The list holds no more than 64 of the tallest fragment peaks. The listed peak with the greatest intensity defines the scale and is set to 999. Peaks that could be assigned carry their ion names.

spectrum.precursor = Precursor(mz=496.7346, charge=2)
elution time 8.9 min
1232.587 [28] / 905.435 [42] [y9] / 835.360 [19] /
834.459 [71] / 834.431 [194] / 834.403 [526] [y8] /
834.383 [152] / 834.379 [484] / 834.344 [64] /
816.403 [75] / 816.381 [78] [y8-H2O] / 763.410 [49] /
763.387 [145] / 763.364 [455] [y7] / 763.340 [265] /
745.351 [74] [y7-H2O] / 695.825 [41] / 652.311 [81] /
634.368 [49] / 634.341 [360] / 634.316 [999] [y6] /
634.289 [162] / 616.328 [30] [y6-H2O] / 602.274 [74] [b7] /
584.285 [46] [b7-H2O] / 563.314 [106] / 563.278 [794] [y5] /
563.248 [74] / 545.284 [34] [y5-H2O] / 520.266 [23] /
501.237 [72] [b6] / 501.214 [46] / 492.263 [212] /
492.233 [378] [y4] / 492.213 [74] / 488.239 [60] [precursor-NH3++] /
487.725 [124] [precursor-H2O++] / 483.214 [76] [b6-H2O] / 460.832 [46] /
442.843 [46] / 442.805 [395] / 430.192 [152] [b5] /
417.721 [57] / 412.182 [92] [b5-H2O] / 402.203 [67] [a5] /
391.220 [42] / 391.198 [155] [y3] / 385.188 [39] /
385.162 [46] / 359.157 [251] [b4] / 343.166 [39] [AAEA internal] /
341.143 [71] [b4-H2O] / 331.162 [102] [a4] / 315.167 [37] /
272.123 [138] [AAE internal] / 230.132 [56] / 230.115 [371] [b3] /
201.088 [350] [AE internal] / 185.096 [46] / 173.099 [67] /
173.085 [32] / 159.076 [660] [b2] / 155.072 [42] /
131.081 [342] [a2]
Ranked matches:
* SAAEAATSER	99%
Monoisotopic mass: 991.4571 Da; Source protein: Innexin (inx, A0A075A425); Order taken from the database: S8-R10

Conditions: Sample species: Opisthorchis viverrini. The peptides result from digestion with trypsin. Instrument used: TripleTOF 6600.